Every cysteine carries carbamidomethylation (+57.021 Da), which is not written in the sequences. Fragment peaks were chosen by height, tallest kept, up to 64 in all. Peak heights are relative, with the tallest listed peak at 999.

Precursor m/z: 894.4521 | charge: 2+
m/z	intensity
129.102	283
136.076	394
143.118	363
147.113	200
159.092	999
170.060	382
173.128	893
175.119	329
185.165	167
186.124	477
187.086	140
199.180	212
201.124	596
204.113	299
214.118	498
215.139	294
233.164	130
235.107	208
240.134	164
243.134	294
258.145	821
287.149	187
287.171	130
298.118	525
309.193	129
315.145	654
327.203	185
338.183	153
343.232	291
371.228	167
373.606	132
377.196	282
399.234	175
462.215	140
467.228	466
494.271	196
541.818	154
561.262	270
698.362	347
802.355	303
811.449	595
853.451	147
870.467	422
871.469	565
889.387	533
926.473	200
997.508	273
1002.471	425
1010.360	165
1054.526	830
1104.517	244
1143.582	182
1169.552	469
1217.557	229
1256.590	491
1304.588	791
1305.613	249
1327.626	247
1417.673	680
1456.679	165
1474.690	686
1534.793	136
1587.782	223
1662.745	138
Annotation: y1 175.119; y3 377.196; y6 802.355; y7 889.387; y8 1002.471; y10 1217.557; y11 1304.588; y12 1417.673; y14 1587.782; b2 201.124; b3 258.145; b4 371.228; b3-H2O 240.134; a2 173.128; a4 343.232; imm Y 136.076
Leading candidate: TVGILSNTISFYDMAR, near certain, 99%
Theoretical neutral mass: 1786.8924 Da | Share of listed intensity explained: 32% | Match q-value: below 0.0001
Apparently also in the isolation window: WQFASDGADIGFGVYR, charge 2, m/z 894.92; its peaks: b2 315.145; y2 338.183; b3 462.215; y4 494.271; y6 698.362; y7 811.449; y8 926.473; y9 997.508; y10 1054.526; y11 1169.552; y12 1256.590; y13 1327.626; y14 1474.690

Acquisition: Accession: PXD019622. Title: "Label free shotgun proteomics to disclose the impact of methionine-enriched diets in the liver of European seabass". The sample comes from Dicentrarchus labrax. Sample details: material: liver; time: 85 days of feeding. enzyme=trypsin. Which instrument? Q Exactive.